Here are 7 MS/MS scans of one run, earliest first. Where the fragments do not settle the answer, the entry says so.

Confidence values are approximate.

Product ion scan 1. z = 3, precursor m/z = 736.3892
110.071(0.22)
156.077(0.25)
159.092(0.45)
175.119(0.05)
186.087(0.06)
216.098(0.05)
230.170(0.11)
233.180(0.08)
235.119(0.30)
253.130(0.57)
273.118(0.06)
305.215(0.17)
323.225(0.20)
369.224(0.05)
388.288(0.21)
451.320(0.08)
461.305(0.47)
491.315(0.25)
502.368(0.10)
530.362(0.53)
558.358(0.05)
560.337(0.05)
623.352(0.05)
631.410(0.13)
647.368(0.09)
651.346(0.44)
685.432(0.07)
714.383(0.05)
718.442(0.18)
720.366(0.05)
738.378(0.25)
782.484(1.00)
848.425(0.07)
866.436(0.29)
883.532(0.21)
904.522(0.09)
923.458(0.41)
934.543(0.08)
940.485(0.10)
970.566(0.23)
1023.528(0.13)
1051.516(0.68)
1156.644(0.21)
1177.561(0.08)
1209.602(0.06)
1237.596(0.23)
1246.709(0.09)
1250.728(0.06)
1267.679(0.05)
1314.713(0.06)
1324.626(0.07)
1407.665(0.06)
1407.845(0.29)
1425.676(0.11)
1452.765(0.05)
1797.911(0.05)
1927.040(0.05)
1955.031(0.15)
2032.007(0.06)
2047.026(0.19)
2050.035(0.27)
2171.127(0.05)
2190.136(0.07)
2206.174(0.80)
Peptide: (+304.21)-SVC(+57.02)SQGQWSTPK(+304.21)PH (prob. 99%)
Peak labels: {"y(4)": 782.484, "b(7)": 1051.516, "y(2)": 253.130, "internal PK(+304.21)": 530.362, "W immonium": 159.092, "b(3)": 651.346, "b(6)": 923.458, "y(2)-H2O": 235.119, "b(5)": 866.436, "y(1)": 156.077, "b(2)": 491.315, "b(4)": 738.378, "y(6)": 970.566, "b(8)": 1237.596, "H immonium": 110.071, "y(5)": 883.532, "y(7)": 1156.644, "internal STPK(+304.21)": 718.442, "whole tag": 305.215, "b(12)": 1955.031, "internal TPK(+304.21)": 631.410, "a(7)": 1023.528, "b(10)": 1425.676, "internal PK(+304.21)-CO": 502.368, "y(3)": 685.432, "b(5)-H2O": 848.425, "b(9)": 1324.626, "internal QG": 186.087, "a(8)": 1209.602, "internal SQG": 273.118, "b(10)-H2O": 1407.665, "y(10)-NH3": 1452.765, "y(13)-H2O": 1797.911, "a(3)": 623.352, "internal SQ": 216.098, "y(8)-NH3": 1267.679, "b(4)-H2O": 720.366, "a(12)": 1927.040}

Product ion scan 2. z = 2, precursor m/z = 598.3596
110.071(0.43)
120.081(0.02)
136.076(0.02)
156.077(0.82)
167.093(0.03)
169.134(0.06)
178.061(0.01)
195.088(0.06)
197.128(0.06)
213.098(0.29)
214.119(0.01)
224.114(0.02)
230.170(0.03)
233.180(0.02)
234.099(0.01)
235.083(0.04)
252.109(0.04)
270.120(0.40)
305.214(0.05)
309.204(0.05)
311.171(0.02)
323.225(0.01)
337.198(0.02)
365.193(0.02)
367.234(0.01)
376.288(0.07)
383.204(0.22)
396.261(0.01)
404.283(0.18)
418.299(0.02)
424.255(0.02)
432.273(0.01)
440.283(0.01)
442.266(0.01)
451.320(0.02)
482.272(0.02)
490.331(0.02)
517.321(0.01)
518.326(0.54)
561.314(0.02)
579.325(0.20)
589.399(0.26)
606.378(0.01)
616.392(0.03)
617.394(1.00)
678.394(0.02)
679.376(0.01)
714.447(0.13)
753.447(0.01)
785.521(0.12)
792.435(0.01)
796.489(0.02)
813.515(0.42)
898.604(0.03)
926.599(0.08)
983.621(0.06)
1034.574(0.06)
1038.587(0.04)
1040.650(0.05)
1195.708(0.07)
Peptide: (+304.21)-VNVPVIGGH (prob. 99%)
Peak labels: {"b(3)": 617.394, "y(1)": 156.077, "b(2)": 518.326, "H immonium": 110.071, "b(5)": 813.515, "y(3)": 270.120, "y(2)": 213.098, "a(3)": 589.399, "y(4)": 383.204, "y(6)": 579.325, "b(1)": 404.283, "b(4)": 714.447, "a(5)": 785.521, "b(6)": 926.599, "p": 1195.708, "a(1)": 376.288, "y(2)-H2O": 195.088, "internal VP-CO": 169.134, "internal VP": 197.128, "b(7)": 983.621, "b(8)": 1040.650, "whole tag": 305.214, "y(3)-H2O": 252.109, "a(6)": 898.604, "internal NVP": 311.171, "a(2)": 490.331, "b(5)-NH3": 796.489, "y(4)-H2O": 365.193, "internal PVIGG": 424.255, "y(5)": 482.272, "y(7)": 678.394, "y(8)": 792.435, "internal PVIG": 367.234, "internal NV": 214.119}

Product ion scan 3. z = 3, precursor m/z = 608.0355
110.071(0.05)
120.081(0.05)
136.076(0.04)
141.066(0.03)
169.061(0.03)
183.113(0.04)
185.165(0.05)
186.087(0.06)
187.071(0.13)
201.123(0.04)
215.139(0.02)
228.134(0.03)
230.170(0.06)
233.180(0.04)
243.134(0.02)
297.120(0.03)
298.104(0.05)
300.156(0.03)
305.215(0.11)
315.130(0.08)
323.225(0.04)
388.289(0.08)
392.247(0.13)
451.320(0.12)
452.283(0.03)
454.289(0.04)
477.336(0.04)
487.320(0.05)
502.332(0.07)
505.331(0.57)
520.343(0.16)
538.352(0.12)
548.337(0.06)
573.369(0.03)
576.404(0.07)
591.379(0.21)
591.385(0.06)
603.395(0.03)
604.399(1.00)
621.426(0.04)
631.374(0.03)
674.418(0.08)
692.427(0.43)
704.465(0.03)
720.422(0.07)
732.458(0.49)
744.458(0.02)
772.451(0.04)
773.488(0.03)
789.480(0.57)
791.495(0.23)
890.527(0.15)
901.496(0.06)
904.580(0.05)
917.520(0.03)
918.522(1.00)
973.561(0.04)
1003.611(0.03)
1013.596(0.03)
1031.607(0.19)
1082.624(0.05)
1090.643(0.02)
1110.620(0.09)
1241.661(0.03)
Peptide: (+304.21)-SLVQGELVTAS(-18.01)K(+304.21) (prob. 90%)
Peak labels: {"b(6)": 918.522, "b(3)": 604.399, "b(2)": 505.331, "b(5)": 789.480, "b(4)": 732.458, "y(4)": 692.427, "y(5)": 791.495, "y(3)": 591.379, "b(7)": 1031.607, "y(2)": 520.343, "a(6)": 890.527, "internal GE": 187.071, "b(1)": 392.247, "y(1)": 451.320, "whole tag": 305.215, "internal QGE": 315.130, "y(4)-H2O": 674.418, "a(3)": 576.404, "y(2)-H2O": 502.332, "b(6)-NH3": 901.496, "internal QG": 186.087, "b(2)-H2O": 487.320, "y(6)": 904.580, "a(2)": 477.336, "internal VT-H2O": 183.113, "b(5)-NH3": 772.451, "internal VT": 201.123, "internal GEL": 300.156, "internal QGE-H2O": 297.120, "a(4)": 704.465, "y(5)-H2O": 773.488, "internal VQ": 228.134, "internal GE-H2O": 169.061, "b(7)-H2O": 1013.596, "a(7)": 1003.611, "y(3)-H2O": 573.369, "internal AS(-18.01)": 141.066, "internal EL": 243.134, "y(8)": 1090.643, "internal EL-CO": 215.139}

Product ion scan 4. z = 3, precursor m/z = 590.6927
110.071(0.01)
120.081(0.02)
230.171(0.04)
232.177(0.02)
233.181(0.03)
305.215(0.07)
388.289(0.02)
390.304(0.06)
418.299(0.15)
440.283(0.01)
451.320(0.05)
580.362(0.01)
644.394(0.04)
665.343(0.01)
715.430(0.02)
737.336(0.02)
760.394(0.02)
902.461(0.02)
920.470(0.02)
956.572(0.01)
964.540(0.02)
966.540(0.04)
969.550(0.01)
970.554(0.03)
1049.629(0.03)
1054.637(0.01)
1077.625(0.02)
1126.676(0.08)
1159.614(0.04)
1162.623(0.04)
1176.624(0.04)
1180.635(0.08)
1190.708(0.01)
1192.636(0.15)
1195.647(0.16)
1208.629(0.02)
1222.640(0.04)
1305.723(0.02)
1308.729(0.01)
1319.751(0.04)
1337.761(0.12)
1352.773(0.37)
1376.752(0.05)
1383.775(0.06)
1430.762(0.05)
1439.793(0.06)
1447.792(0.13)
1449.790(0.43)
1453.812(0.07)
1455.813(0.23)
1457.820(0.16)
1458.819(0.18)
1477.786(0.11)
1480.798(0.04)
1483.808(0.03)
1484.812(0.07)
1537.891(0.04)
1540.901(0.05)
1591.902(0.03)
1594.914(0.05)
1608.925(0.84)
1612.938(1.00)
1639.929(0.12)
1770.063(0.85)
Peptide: unassigned

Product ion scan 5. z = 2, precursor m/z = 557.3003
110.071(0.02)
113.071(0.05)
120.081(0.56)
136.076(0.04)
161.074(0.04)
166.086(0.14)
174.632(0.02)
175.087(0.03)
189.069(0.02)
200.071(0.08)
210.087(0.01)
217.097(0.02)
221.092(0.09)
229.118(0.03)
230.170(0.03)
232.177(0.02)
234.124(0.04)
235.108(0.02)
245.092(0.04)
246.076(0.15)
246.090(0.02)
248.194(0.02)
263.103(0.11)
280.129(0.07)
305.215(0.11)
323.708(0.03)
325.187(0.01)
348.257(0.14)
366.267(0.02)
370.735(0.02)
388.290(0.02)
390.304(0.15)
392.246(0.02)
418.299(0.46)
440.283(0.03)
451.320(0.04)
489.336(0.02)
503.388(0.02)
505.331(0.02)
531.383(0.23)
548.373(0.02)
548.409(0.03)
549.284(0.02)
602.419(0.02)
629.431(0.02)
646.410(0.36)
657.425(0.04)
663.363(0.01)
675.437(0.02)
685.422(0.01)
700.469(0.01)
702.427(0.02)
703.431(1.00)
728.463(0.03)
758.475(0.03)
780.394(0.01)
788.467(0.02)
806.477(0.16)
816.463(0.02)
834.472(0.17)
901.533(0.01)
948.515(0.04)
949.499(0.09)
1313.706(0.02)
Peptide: (+304.21)-LLDGMNF (prob. 99%)
Peak labels: {"b(4)": 703.431, "F immonium": 120.081, "b(1)": 418.299, "b(3)": 646.410, "b(2)": 531.383, "b(5)": 834.472, "a(5)": 806.477, "a(1)": 390.304, "y(1)": 166.086, "y(2)-NH3": 263.103, "whole tag": 305.215, "y(2)": 280.129, "b(6)": 948.515, "internal GM-CO": 161.074, "internal LD": 229.118, "a(2)": 503.388, "a(4)": 675.437, "internal GM": 189.069, "internal MN": 246.090, "b(5)-H2O": 816.463, "b(4)-H2O": 685.422}

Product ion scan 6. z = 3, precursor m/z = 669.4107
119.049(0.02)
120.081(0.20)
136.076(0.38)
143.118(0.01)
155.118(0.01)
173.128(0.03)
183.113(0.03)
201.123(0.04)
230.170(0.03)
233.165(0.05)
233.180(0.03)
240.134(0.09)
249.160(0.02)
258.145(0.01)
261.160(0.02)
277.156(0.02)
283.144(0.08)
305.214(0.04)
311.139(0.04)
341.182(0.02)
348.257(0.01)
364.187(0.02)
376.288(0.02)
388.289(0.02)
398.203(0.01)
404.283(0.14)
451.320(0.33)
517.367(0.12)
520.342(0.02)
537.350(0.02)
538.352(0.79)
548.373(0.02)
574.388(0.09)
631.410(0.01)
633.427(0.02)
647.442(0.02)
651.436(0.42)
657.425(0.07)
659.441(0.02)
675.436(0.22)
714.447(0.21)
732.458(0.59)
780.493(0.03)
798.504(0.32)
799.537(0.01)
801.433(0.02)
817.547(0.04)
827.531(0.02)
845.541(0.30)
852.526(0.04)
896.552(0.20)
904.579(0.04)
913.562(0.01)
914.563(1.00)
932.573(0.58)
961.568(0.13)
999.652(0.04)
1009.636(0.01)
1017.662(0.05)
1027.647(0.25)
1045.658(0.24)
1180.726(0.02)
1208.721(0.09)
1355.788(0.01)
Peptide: (+304.21)-VLGTGLSLYFLSK(+304.21) (prob. 99%)
Peak labels: {"b(7)-H2O": 914.563, "y(2)": 538.352, "b(5)": 732.458, "b(7)": 932.573, "y(3)": 651.436, "Y immonium": 136.076, "y(1)": 451.320, "y(4)": 798.504, "b(6)": 845.541, "b(8)-H2O": 1027.647, "b(8)": 1045.658, "b(4)": 675.436, "b(5)-H2O": 714.447, "F immonium": 120.081, "b(1)": 404.283, "y(5)": 961.568, "b(2)": 517.367, "b(3)": 574.388, "b(9)": 1208.721, "internal GLS-H2O": 240.134, "internal YF-CO": 283.144, "b(4)-H2O": 657.425, "internal FL-CO": 233.165, "a(8)": 1017.662, "internal YF": 311.139, "whole tag": 305.214, "a(7)": 904.579, "a(6)": 817.547, "internal LS": 201.123, "internal LS-H2O": 183.113, "y(4)-H2O": 780.493, "internal LS-CO": 173.128, "y(3)-H2O": 633.427, "a(1)": 376.288, "internal LY-CO": 249.160, "y(2)-H2O": 520.342, "internal LY": 277.156, "a(9)": 1180.726, "a(4)": 647.442, "internal FL": 261.160, "b(6)-H2O": 827.531, "internal SLY": 364.187, "b(10)": 1355.788, "internal GLS": 258.145}

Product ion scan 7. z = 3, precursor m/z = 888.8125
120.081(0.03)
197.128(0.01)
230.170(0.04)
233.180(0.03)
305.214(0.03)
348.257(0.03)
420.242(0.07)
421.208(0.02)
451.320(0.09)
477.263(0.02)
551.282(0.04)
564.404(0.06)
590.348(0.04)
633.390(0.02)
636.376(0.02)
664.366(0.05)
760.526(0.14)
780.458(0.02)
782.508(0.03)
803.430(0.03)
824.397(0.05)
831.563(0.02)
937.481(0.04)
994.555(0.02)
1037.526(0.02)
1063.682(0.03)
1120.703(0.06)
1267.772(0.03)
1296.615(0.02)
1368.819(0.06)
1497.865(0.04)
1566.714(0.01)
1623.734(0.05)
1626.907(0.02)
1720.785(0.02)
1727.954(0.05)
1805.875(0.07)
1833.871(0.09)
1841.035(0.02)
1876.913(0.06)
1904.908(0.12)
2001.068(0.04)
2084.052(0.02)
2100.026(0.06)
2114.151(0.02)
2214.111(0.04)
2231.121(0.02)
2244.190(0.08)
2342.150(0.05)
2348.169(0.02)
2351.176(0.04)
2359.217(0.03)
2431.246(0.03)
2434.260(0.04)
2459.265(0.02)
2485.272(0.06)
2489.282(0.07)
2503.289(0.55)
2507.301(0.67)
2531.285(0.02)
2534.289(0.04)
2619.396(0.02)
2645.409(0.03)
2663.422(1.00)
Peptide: no confident match

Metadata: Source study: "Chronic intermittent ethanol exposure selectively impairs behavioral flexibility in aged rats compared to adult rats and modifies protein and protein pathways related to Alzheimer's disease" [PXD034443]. Organism: Rattus norvegicus. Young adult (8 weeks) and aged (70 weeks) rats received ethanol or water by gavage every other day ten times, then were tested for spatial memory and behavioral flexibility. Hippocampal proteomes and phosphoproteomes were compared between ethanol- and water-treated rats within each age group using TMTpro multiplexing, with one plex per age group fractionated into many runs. Recorded for this sample: material: hippocampus; time: aged (70 weeks old at start); tmt mix: ethanol gavage and water gavage rats; fraction: 7. enzyme=trypsin. Instrument | Q Exactive HF.